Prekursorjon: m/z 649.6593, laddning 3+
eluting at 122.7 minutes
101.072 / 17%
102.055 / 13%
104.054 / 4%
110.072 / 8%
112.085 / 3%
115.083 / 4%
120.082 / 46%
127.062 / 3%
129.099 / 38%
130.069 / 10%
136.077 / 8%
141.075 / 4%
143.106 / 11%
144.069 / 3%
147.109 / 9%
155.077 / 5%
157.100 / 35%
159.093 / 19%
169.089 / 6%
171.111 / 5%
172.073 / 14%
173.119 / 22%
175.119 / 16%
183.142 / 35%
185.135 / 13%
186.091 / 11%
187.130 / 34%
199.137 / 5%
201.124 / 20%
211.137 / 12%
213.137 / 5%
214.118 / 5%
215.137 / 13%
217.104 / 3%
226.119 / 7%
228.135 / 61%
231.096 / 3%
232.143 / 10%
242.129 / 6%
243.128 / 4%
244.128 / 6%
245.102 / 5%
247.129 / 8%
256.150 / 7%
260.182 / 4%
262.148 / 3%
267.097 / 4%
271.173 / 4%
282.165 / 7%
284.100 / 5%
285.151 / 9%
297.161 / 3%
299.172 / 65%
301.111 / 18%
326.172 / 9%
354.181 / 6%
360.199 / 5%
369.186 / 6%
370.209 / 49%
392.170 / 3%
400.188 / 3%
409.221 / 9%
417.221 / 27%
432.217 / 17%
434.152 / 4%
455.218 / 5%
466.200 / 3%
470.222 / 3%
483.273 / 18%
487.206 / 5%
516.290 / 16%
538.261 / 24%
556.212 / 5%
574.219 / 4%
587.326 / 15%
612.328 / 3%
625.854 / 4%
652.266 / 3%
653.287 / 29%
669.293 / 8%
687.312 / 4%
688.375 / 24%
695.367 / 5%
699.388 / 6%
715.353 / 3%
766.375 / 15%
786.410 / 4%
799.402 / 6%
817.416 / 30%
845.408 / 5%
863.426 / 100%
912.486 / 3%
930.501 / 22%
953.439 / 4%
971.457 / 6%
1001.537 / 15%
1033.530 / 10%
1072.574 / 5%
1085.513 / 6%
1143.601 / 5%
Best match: NGEWSIVQGLPIDEFSR, 0.99
Chemical formula: C87H131N23O28
Calculated monoisotopic mass: 1945.9534 Da
Precursor error: +1.4 ppm
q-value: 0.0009
Measured neutral mass: 1945.956 Da
Residues the ladder does not order: N1-G2, W4-S5, V7-Q8
Labelled peaks: 863.426 y7 | 299.172 QGL internal | 120.082 imm. F | 653.287 y5 | 538.261 y4 | 159.093 imm. W | 301.111 b3 | 432.217 y7(2+) | 101.072 imm. Q | 175.119 y1 | 766.375 y6 | 172.073 b2 | 102.055 imm. E | 1033.530 y9 | 409.221 y3 | 326.172 PID internal | 669.293 b6-H2O | 971.457 b9 | 556.212 b5-H2O | 845.408 y7-H2O | 687.312 b6 | 574.219 b5 | 953.439 b9-H2O | 262.148 y2

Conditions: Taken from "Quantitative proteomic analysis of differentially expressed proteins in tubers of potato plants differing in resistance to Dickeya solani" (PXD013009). The sample was taken from Solanum tuberosum. The study compares tuber proteomes of potato cultivars and diploid Solanum hybrid clones that are highly resistant or susceptible to the soft-rot bacterium Dickeya solani. Tubers were wounded and inoculated with bacteria, mock-inoculated with water, or left intact, and sampled 8 hours later for label-free proteomics. Sample details: material: tuber tissue. Proteolysis was carried out with trypsin. The mass spectrometer used for acquisition was Q Exactive.